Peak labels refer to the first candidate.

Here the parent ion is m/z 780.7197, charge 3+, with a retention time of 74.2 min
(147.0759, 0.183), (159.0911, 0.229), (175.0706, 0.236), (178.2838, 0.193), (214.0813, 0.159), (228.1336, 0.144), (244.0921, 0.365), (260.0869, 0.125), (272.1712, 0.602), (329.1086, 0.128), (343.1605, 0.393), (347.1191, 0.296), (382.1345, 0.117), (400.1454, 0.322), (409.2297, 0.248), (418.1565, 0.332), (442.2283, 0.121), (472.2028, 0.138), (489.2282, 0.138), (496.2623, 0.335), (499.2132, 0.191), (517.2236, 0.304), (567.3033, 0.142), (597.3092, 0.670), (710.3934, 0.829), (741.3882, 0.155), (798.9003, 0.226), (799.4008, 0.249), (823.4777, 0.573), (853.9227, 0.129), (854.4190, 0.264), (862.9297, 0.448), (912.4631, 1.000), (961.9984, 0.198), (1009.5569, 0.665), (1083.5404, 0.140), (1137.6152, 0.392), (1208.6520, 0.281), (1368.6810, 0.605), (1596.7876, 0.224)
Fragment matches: y15++ = 912.4631 | y6+ = 710.3934 | y5+ = 597.3092 | y8+ = 1009.5569 | y11+ = 1368.6810 | y2+ = 272.1712 | y7+ = 823.4777 | y14++ = 862.9297 | internal VQD = 343.1605 | y9+ = 1137.6152 | internal QD = 244.0921 | y4+ = 496.2623 | b5+ = 418.1565 | b5-H2O+ = 400.1454 | b6+ = 517.2236 | b4+ = 347.1191 | y10+ = 1208.6520 | y14-NH3++ = 854.4190 | y13++ M+1 = 799.4008 | y3+ = 409.2297 | b2+ = 175.0706 | W immonium = 159.0911 | y13++ = 798.9003 | y13+ = 1596.7876 | y16++ = 961.9984 | b6-H2O+ = 499.2132 | a2+ = 147.0759 | b3-H2O+ = 214.0813 | y12++ = 741.3882 | internal VQ = 228.1336 | y19++ = 1083.5404 | a6+ = 489.2282 | y14-H2O++ = 853.9227 | b4-H2O+ = 329.1086 | internal SGD = 260.0869 | internal VVQD = 442.2283
Peptide call: SSGDAVVQDIC[+57.0215]AQWLLTSHPR (99%)
Modified residues: carbamidomethylation on C11
Molecular formula: C100H158N30O33S
Calculated monoisotopic mass: 2339.1328 Da
Mass error: +1.9 ppm
Share of listed intensity explained: 95%
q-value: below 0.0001
Source protein: Zinc finger FYVE domain-containing protein 26 (ZFYVE26, Q68DK2)
Precursor neutral mass: 2339.137 Da
Residues the ladder does not order: G3-D4, P20-R21

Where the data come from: The sample is from Homo sapiens. Recorded for this sample: strain: U2OS; material: cells; genotype: overexpression of TMEM55B-GFP; extract: GFP immunoprecipitation, gel bands. The peptides come from proteins digested with trypsin. How were the spectra acquired? On Orbitrap Fusion Lumos, using HCD.